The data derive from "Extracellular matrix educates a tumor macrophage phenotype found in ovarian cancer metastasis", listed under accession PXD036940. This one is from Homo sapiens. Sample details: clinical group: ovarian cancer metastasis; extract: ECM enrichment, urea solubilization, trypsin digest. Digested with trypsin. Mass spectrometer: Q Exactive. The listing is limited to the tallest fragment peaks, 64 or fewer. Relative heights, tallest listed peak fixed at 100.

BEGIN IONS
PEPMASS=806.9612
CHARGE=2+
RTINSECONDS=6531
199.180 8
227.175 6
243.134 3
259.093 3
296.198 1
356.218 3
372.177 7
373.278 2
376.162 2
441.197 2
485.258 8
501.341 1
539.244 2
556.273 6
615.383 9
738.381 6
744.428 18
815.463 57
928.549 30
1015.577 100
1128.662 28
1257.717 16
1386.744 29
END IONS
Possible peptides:
1. LLEELSLAENQLLK, probability 99%
PTMs: none
Molecular formula: C72H125N17O24
Theoretical neutral mass: 1611.9083 Da
Cleavages seen: 10 of 13
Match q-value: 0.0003
Source protein: Mimecan (OGN, P20774)
Observed mass: 1611.908 Da
Residues whose order the peaks leave open: L12-K14
Interpreted peaks:
- y9+, 1015.577
- y7+, 815.463
- y8+, 928.549
- y12+, 1386.744
- y10+, 1128.662
- y6+, 744.428
- y11+, 1257.717
- y5+, 615.383
- a2+, 199.180
- b4+, 485.258
- int(LEE), 372.177
- b2+, 227.175
- b3+, 356.218
- int(EE), 259.093
- int(LE), 243.134
- y3+, 373.278
- y4+, 501.341